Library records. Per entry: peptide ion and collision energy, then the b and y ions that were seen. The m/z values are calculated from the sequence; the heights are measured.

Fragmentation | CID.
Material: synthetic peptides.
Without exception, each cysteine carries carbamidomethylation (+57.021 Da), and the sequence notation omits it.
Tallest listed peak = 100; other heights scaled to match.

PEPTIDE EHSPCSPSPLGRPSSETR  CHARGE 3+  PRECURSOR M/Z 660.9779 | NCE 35
[
  226.100	1 = b4++
  246.624	1 = y4++
  267.109	7 = b2
  276.167	8 = y2
  290.140	1 = y5++
  306.116	3 = b5++
  349.632	1 = b6++
  354.141	5 = b3
  398.158	1 = b7++
  405.209	1 = y3
  416.717	1 = y7++
  445.228	1 = y8++
  490.201	1 = b9++
  492.241	1 = y4
  550.296	2 = y10++
  575.253	1 = b11++
  611.224	1 = b5
  642.339	15 = y12++
  653.304	2 = b12++
  676.326	2 = y6
  685.855	7 = y13++
  698.256	1 = b6
  745.346	1 = b14++
  765.870	3 = y14++
  814.396	100 = y15++
  832.427	1 = y7
  853.384	8 = b16++
  857.912	52 = y16++
  882.341	1 = b8
  889.449	1 = y8
  926.442	1 = y17++
  979.394	1 = b9
  1002.533	1 = y9
  1092.478	1 = b10
  1283.670	1 = y12
]

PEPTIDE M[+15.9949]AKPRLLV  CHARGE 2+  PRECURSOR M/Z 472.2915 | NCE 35
[
  219.080	10 = b2
  231.170	1 = y2
  299.208	9 = y5++
  300.668	3 = b5++
  344.254	1 = y3
  347.175	3 = b3
  357.210	3 = b6++
  363.255	12 = y6++
  398.774	3 = y7++
  413.752	24 = b7++
  444.228	1 = b4
  500.355	2 = y4
  597.408	100 = y5
  600.329	1 = b5
  713.413	1 = b6
  725.503	14 = y6
  796.540	3 = y7
  826.497	2 = b7
]

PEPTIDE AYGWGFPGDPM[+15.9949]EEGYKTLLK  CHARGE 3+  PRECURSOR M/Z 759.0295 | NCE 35
[
  235.108	1 = b2
  260.197	1 = y2
  292.129	3 = b3
  373.281	1 = y3
  411.758	1 = y7++
  474.329	1 = y4
  476.279	1 = y8++
  478.208	9 = b4
  535.230	5 = b5
  662.844	14 = y11++
  682.298	20 = b6
  720.358	2 = y12++
  748.869	1 = y13++
  765.487	1 = y6
  779.351	1 = b7
  797.395	100 = y14++
  822.508	1 = y7
  836.373	1 = b8
  870.929	20 = y15++
  899.440	83 = y16++
  901.380	7 = b16++
  951.400	2 = b9
  951.551	2 = y8
  992.480	10 = y17++
  1008.446	1 = b18++
  1020.990	34 = y18++
  1048.452	1 = b10
  1064.988	1 = b19++
  1080.594	1 = y9
  1102.522	1 = y19++
  1324.530	1 = b12
  1324.682	1 = y11
  1496.730	1 = y13
  1593.783	1 = y14
  1801.753	1 = b16
]

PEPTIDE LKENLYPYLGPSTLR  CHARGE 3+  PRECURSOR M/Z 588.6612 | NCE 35
[
  175.119	1 = y1
  186.118	1 = b3++
  195.129	1 = y3++
  238.645	1 = y4++
  242.186	1 = b2
  243.140	1 = b4++
  287.171	28 = y5++
  288.203	2 = y2
  315.682	1 = y6++
  371.229	1 = b3
  381.213	4 = b6++
  389.251	4 = y3
  429.740	4 = b7++
  453.756	1 = y8++
  476.283	9 = y4
  485.272	12 = b4
  502.282	47 = y9++
  511.271	10 = b8++
  567.813	32 = b9++
  573.336	65 = y5
  583.814	1 = y10++
  596.324	12 = b10++
  598.356	9 = b5
  630.357	100 = y6
  640.356	1 = y11++
  644.850	1 = b11++
  688.366	2 = b12++
  697.377	1 = y12++
  738.890	1 = b13++
  743.441	26 = y7
  761.419	37 = b6
  795.432	2 = b14++
  825.946	1 = y14++
  858.472	1 = b7
  906.504	4 = y8
  1003.557	9 = y9
  1021.535	14 = b8
  1134.619	9 = b9
  1166.620	1 = y10
  1191.641	7 = b10
]

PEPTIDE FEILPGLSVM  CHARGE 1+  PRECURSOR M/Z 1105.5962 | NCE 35
[
  336.159	1 = y3
  390.202	2 = b3
  449.243	1 = y4
  503.286	1 = b4
  506.264	1 = y5
  600.339	2 = b5
  603.317	100 = y6
  657.361	6 = b6
  716.401	21 = y7
  770.445	26 = b7
  829.485	5 = y8
  857.477	21 = b8
  956.545	36 = b9
  958.528	1 = y9
]

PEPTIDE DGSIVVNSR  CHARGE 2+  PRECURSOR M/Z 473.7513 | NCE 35
[
  173.056	3 = b2
  175.119	3 = y1
  238.135	1 = y4++
  260.088	15 = b3
  262.151	13 = y2
  287.669	1 = y5++
  344.211	4 = y6++
  373.172	32 = b4
  376.194	25 = y3
  387.727	5 = y7++
  416.238	1 = y8++
  472.240	1 = b5
  475.262	1 = y4
  571.309	14 = b6
  574.331	100 = y5
  685.352	4 = b7
  687.415	21 = y6
  772.384	1 = b8
  774.447	2 = y7
  831.468	1 = y8
]

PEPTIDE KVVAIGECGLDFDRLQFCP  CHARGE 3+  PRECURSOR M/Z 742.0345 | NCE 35
[
  228.171	1 = b2
  256.184	1 = b5++
  276.101	5 = y2
  327.239	1 = b3
  349.216	1 = b7++
  398.276	1 = b4
  423.170	5 = y3
  429.231	1 = b8++
  468.224	1 = y7++
  511.360	3 = b5
  514.284	3 = b10++
  541.758	3 = y8++
  551.228	5 = y4
  568.382	2 = b6
  571.797	2 = b11++
  599.271	2 = y9++
  645.332	3 = b12++
  655.814	14 = y10++
  664.312	5 = y5
  684.324	6 = y11++
  697.424	2 = b7
  702.845	4 = b13++
  764.340	3 = y12++
  780.896	5 = b14++
  820.413	14 = y6
  837.438	26 = b15++
  857.372	6 = y14++
  857.455	6 = b8
  901.467	52 = b16++
  913.914	3 = y15++
  914.476	8 = b9
  935.440	3 = y7
  975.001	61 = b17++
  998.966	5 = y17++
  1027.560	3 = b10
  1048.501	4 = y18++
  1055.016	100 = b18++
  1082.509	1 = y8
  1142.587	2 = b11
  1197.536	1 = y9
  1289.656	1 = b12
  1310.620	1 = y10
  1367.641	1 = y11
  1404.683	1 = b13
  1560.784	1 = b14
  1673.868	1 = b15
]

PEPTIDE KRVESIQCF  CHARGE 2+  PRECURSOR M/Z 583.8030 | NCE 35
[
  166.086	1 = y1
  257.161	1 = b4++
  285.203	4 = b2
  326.117	52 = y2
  357.219	2 = b6++
  384.272	3 = b3
  421.248	6 = b7++
  454.175	13 = y3
  501.263	54 = b8++
  513.314	24 = b4
  519.755	1 = y8++
  567.260	7 = y4
  600.346	4 = b5
  654.292	5 = y5
  713.430	44 = b6
  783.334	1 = y6
  841.489	100 = b7
  882.403	3 = y7
  1001.520	1 = b8
  1038.504	5 = y8
]

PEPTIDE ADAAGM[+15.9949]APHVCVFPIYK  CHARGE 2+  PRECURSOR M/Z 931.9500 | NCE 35
[
  310.176	10 = y2
  329.146	1 = b4
  386.167	1 = b5
  423.260	2 = y3
  469.213	4 = b10++
  513.278	1 = y8++
  520.313	44 = y4
  533.202	3 = b6
  549.229	1 = b11++
  581.807	2 = y9++
  598.763	1 = b12++
  604.240	7 = b7
  630.334	7 = y10++
  665.852	4 = y11++
  667.381	21 = y5
  672.297	2 = b13++
  701.292	1 = b8
  720.824	3 = b14++
  739.370	7 = y12++
  766.450	5 = y6
  767.881	16 = y13++
  777.366	5 = b15++
  803.399	13 = y14++
  838.351	7 = b9
  838.918	100 = y15++
  858.897	10 = b16++
  896.431	3 = y16++
  926.480	1 = y7
  937.420	4 = b10
  1025.549	13 = y8
  1097.450	6 = b11
  1162.608	7 = y9
  1196.519	17 = b12
  1259.661	85 = y10
  1330.698	21 = y11
  1343.587	45 = b13
  1440.640	1 = b14
  1477.733	1 = y12
  1534.755	4 = y13
  1553.724	14 = b15
  1605.792	1 = y14
  1676.829	1 = y15
  1716.787	3 = b16
]

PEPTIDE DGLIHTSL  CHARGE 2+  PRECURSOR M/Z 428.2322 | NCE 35
[
  132.102	30 = y1
  173.056	11 = b2
  219.134	11 = y2
  229.124	1 = y4++
  285.666	6 = y5++
  286.140	30 = b3
  319.169	1 = b6++
  320.182	11 = y3
  342.208	26 = y6++
  362.685	52 = b7++
  370.719	21 = y7++
  399.224	24 = b4
  457.241	54 = y4
  536.283	20 = b5
  570.325	100 = y5
  637.330	12 = b6
  683.409	23 = y6
  724.362	97 = b7
  740.430	6 = y7
]

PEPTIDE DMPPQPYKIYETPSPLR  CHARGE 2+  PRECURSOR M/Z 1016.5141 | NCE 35
[
  344.127	1 = b3
  385.256	1 = y3
  441.180	1 = b4
  472.288	1 = y4
  479.229	1 = b8++
  569.239	2 = b5
  569.341	2 = y5
  602.340	1 = y10++
  617.302	1 = b10++
  666.292	1 = b6
  670.388	9 = y6
  681.824	1 = b11++
  732.398	1 = y12++
  780.874	1 = b13++
  796.428	1 = y13++
  799.431	2 = y7
  824.390	1 = b14++
  829.355	1 = b7
  844.954	6 = y14++
  872.916	1 = b15++
  893.480	100 = y15++
  929.458	1 = b16++
  957.450	1 = b8
  959.001	65 = y16++
  962.494	6 = y8
  1070.534	1 = b9
  1075.578	3 = y9
  1203.673	2 = y10
  1233.597	1 = b10
  1362.640	4 = b11
  1366.737	1 = y11
  1463.688	16 = b12
  1463.789	16 = y12
  1560.740	1 = b13
  1591.848	1 = y13
  1688.901	4 = y14
  1744.825	1 = b15
  1785.953	1 = y15
]

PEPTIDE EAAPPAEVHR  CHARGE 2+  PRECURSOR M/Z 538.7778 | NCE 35
[
  175.119	1 = y1
  201.087	1 = b2
  272.124	2 = b3
  306.167	1 = y5++
  312.178	2 = y2
  354.693	1 = y6++
  369.177	1 = b4
  403.219	100 = y7++
  411.246	2 = y3
  438.738	15 = y8++
  451.722	1 = b9++
  466.230	1 = b5
  474.257	1 = y9++
  611.326	1 = y5
  666.309	1 = b7
  708.379	6 = y6
  765.378	1 = b8
  805.432	12 = y7
  876.469	1 = y8
  902.437	1 = b9
]

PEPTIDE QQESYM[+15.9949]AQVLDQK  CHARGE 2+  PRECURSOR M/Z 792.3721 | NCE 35
[
  257.124	2 = b2
  275.171	4 = y2
  386.167	1 = b3
  390.198	11 = y3
  401.227	1 = y7++
  473.199	1 = b4
  474.745	1 = y8++
  503.282	13 = y4
  556.276	1 = y9++
  599.792	1 = y10++
  602.351	12 = y5
  636.262	1 = b5
  664.314	3 = y11++
  728.343	4 = y12++
  730.409	6 = y6
  783.298	100 = b6
  801.446	9 = y7
  854.335	1 = b7
  948.482	11 = y8
  982.393	1 = b8
  1081.462	2 = b9
  1111.545	5 = y9
  1194.546	2 = b10
  1198.577	6 = y10
  1309.573	4 = b11
  1327.620	3 = y11
  1437.631	1 = b12
]